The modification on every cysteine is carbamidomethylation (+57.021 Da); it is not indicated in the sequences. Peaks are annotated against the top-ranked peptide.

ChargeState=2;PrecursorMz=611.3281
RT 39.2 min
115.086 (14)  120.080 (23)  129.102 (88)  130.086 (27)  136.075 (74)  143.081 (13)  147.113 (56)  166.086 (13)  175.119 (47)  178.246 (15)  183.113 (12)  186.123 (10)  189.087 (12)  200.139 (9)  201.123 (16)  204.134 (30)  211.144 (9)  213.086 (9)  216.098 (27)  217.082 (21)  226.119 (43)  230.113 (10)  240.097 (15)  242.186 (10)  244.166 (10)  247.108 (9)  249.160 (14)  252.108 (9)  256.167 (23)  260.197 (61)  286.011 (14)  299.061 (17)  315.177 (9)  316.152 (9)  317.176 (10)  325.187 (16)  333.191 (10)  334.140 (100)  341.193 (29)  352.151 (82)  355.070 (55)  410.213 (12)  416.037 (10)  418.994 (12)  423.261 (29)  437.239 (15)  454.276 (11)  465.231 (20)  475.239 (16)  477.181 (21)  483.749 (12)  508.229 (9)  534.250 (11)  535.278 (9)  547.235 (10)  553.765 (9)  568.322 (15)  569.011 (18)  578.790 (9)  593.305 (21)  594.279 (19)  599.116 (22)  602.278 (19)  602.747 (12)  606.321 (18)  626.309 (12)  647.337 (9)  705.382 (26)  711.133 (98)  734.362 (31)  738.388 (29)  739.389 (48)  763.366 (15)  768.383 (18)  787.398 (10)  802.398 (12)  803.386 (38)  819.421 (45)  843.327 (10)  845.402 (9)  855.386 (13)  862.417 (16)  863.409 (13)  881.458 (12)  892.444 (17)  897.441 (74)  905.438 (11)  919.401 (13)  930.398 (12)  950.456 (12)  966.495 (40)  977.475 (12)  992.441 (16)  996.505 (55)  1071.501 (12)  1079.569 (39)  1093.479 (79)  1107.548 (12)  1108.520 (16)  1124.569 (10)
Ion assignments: 115.086 a2 | 120.080 immonium F | 129.102 y1-H2O | 130.086 y1-NH3 | 143.081 b2 | 147.113 y1 | 186.123 y2-H2O | 204.134 y2 | 256.167 b3 | 341.193 y3 | 410.213 y7^2 | 454.276 y4 | 475.239 y8-NH3^2 | 483.749 y8^2 | 568.322 y5 | 705.382 y6 | 768.383 b7 | 802.398 y7-NH3 | 819.421 y7 | 881.458 b8 | 966.495 y8 | 1079.569 y9
Matches:
1) AALFNHNIHGK (confident)
Modified residues: none
Molecular formula: C55H84N18O14
Share of listed intensity explained: 24%
Specificity: one end was not made by the enzyme
Residues the ladder does not order: none

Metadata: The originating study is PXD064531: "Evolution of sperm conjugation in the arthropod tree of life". The sample: organism: Cuerna striata; material: spermatostyles (pooled from several males); extract: SDS-PAGE gel slice, in-gel tryptic digest; fraction: gel slice 4. enzyme=trypsin. Mass spectrometer: Orbitrap Fusion Lumos.